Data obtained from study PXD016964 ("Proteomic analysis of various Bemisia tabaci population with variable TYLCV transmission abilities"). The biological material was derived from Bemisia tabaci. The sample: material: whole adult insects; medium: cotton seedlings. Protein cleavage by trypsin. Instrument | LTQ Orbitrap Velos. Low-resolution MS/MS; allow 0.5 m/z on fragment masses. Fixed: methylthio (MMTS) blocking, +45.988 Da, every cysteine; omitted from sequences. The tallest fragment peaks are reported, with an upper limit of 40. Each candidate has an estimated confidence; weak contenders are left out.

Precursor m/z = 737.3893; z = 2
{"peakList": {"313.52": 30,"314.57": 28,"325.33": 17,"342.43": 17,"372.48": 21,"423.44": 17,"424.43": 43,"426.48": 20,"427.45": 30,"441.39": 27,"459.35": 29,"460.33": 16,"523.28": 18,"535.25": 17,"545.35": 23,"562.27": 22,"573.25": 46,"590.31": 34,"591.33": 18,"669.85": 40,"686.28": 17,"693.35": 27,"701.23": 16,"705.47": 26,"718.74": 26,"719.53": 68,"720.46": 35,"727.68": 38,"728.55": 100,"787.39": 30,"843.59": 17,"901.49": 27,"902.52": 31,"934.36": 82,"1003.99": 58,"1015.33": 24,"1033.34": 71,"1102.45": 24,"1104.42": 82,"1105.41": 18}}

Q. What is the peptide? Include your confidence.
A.
1. VGNVAVM(+15.99)TLNSPGAK (very strong, 99%)

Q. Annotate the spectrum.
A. 459.35: y5, 523.28: b6-NH3, 573.25: y6, 686.28: y7, 728.55: precursor-H2O^2, 787.39: y8, 901.49: b9, 934.36: y9, 1015.33: b10, 1033.34: y10, 1102.45: b11, 1104.42: y11, 1105.41: y11+i

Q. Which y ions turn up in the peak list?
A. y5, y6, y7, y8, y9, y10 and y11.